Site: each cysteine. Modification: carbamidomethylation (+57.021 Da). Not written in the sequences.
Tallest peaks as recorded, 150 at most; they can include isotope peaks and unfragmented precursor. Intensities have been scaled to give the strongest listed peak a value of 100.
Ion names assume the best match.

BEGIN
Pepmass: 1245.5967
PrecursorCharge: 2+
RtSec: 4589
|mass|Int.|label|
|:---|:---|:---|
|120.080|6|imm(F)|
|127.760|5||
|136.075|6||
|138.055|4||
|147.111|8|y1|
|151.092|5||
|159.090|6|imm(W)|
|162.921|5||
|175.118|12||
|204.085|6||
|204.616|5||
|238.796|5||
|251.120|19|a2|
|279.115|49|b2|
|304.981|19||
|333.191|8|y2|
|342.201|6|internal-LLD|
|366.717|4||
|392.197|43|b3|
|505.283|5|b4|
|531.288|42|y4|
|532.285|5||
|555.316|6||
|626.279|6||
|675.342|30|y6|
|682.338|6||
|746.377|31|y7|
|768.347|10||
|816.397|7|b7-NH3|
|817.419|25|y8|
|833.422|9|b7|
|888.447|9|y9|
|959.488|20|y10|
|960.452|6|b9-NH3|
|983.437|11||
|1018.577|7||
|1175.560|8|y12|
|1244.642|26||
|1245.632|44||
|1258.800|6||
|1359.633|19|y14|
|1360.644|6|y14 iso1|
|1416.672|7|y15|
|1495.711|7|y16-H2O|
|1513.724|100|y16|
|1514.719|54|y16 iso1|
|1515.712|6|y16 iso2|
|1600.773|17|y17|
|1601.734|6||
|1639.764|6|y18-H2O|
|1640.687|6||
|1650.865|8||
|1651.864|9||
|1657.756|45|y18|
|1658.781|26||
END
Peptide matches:
#1 FMLLDNVGSPGPSSEAAAAGSPTWK (99%)
Modified residues: none
Molecular formula: C110H168N28O36S
Theoretical neutral mass: 2489.1897 Da
Error: -4.3 ppm
Matched intensity: 70%
Bond coverage: 17 of 24
From protein: Meiotic recombination protein REC114 (Rec114, Q9CWH4)
Residues: 28-52
Organism: Mus musculus
Order not fixed by the main ion series: F1-M2, D5-V7, P12-S13, S14-E15, G20-S21, P22-T23

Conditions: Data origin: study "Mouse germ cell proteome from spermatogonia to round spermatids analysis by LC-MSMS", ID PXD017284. The sample under study is from Mus musculus. Sample details: material: male germ cells; fraction: fraction 3. Proteolysis: trypsin. Measured on Q Exactive HF (HCD).